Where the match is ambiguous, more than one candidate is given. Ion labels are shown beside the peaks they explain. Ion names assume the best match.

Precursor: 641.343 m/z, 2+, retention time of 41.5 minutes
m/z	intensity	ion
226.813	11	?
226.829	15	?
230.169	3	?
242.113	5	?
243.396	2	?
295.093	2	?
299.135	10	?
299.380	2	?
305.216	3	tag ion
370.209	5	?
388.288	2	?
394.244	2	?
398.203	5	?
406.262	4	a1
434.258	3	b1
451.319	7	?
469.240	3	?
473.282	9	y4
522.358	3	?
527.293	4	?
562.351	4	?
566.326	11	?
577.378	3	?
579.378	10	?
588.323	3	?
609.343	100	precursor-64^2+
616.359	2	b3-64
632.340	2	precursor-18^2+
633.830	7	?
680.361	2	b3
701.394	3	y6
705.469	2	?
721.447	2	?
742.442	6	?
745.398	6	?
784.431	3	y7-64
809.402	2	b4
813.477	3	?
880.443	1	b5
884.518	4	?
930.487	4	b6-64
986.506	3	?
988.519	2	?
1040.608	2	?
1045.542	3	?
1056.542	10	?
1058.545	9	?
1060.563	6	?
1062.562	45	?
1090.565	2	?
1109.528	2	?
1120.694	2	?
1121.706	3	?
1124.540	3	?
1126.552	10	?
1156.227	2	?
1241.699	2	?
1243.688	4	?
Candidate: [+304.2071]-EM[+15.9949]VEANLR
Match confidence: fairly confident, 90%
Share of listed intensity explained: 35% | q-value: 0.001 | Observed mass: 1280.671 Da | Order taken from the database: N6-R8

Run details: Digest: trypsin. Instrument used: Orbitrap Fusion Lumos.